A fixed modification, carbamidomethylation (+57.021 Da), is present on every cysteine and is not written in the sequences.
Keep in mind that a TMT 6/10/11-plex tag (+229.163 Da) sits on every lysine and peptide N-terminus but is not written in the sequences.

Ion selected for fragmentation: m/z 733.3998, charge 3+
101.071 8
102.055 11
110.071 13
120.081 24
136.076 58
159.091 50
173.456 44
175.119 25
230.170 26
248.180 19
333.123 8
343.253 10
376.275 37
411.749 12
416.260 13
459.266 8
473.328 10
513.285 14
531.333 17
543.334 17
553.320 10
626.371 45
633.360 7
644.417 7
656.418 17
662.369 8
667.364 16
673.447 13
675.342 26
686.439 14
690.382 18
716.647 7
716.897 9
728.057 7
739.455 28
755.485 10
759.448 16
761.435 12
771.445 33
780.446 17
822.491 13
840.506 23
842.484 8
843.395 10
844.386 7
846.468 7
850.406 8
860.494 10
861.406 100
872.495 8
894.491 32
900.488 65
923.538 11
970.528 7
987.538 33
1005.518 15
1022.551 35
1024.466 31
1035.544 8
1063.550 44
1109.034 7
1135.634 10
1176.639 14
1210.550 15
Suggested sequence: LAELDEYLQNLNHIQR, 99%
Molecular formula: C94[13C]4H157N26[15N]O30
Mass error: +3.7 ppm
Matched intensity: 39%
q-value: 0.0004
Organism: Homo sapiens
Precursor neutral mass: 2197.178 Da
Order not shown by the fragments: A2-E3, I14-Q15
Annotation:
  175.12 y1+
  416.26 y3+
  553.32 y4+
  667.36 y5+
  780.45 y6+
  894.49 y7+
  1022.55 y8+
  1135.63 y9+
  343.25 b1+
  543.33 b3+
  656.42 b4+
  771.45 b5+
  900.49 b6+
  1063.55 b7+
  1176.64 b8+
  1005.52 y8-NH3+
  872.50 a6+
  101.07 immonium Q
  102.06 immonium E
  110.07 immonium H
  136.08 immonium Y
  230.17 whole tag

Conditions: Biological source: Homo sapiens. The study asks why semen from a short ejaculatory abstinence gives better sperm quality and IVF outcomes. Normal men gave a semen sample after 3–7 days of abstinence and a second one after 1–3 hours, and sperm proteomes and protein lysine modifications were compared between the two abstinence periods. The enzyme used for digestion was trypsin. Setup: Orbitrap Fusion, HCD.